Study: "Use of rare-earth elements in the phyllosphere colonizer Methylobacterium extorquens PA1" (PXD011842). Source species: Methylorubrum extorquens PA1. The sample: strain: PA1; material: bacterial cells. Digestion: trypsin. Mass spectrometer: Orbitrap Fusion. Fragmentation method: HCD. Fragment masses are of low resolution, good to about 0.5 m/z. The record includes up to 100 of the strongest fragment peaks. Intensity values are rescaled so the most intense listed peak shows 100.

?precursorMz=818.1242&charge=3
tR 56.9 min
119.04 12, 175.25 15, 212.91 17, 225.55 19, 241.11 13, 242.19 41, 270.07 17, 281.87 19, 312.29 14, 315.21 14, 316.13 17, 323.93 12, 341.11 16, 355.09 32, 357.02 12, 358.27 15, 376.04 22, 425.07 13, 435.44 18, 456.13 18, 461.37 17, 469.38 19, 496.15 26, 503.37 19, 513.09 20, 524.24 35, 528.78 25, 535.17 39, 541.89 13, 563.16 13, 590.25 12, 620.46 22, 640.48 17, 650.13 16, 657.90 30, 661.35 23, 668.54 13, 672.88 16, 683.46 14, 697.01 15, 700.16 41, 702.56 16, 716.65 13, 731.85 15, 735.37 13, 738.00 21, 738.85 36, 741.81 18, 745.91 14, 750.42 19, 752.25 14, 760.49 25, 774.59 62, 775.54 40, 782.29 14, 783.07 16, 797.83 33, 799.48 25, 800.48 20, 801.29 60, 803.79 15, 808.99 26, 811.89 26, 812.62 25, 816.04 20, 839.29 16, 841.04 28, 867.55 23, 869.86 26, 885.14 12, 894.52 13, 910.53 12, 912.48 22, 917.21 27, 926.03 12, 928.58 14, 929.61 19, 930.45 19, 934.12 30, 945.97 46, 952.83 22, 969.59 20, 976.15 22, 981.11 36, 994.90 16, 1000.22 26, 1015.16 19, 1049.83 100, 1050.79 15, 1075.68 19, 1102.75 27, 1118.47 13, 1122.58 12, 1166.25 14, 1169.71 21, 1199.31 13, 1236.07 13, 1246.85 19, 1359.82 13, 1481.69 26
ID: AGIIHAGVGKVSFDEQKLVENIK, confident
PTMs: none; Formula: C110H182N30O33; Calculated mass: 2451.3486 Da; Error: +0.9 ppm; Matched intensity: 24%; Backbone bonds with an ion: 10 of 22; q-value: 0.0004
Peak identities: 242.19: b3 or y2-H2O, 355.09: b4, 503.37: y4, 563.16: b6, 620.46: b7, 700.16: y19³⁺, 774.59: y13²⁺, 839.29: y14²⁺, 867.55: y15²⁺, 917.21: y16²⁺ or b18-H2O²⁺, 926.03: b18²⁺, 945.97: y17²⁺, 981.11: y18²⁺, 1049.83: y19²⁺, 1481.69: b15